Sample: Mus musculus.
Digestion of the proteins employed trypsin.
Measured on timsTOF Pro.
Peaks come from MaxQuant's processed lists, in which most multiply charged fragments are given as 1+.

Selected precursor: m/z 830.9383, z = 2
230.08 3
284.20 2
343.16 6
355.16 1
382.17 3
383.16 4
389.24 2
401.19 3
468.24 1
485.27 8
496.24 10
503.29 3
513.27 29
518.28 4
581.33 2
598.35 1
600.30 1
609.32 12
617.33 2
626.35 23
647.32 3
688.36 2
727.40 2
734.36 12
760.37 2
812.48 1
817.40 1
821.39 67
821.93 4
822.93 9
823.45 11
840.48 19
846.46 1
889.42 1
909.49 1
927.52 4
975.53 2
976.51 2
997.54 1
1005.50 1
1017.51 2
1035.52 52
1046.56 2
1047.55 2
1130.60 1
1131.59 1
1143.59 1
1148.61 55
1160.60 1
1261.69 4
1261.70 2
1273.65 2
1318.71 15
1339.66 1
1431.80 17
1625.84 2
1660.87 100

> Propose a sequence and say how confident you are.
DNLGIIK(hib)SSEEIEK
Match probability: 0.90

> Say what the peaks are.
1660.87 is prec, 821.39 is y7, 1148.61 is y9, 1035.52 is y8, 513.27 is b5, 626.35 is b6, 840.48 is b7, 1431.80 is y12, 1318.71 is y11, 734.36 is y6, 609.32 is b6-NH3, 823.45 is b7-NH3, 496.24 is b5-NH3, 485.27 is a5, 343.16 is b3, 383.16 is b4-NH3, 1261.69 is y10, 518.28 is y4, 821.93 is prec-H2O(2+), 927.52 is b8, 382.17 is b4-H2O, 230.08 is b2, 647.32 is y5, 1017.51 is y8-H2O, 389.24 is y3, 284.20 is int LGI, 1130.60 is y9-H2O, 1143.59 is b10, 598.35 is a6, 1131.59 is y9-NH3

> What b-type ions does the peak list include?
b2, b3, b5, b6, b7, b8 and b10.

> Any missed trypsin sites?
None.

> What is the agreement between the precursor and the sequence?
That is an error of +3.2 ppm, since the calculated m/z is 830.9356.

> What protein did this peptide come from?
Glycerol kinase (Gk, Q64516), residues 340 to 353.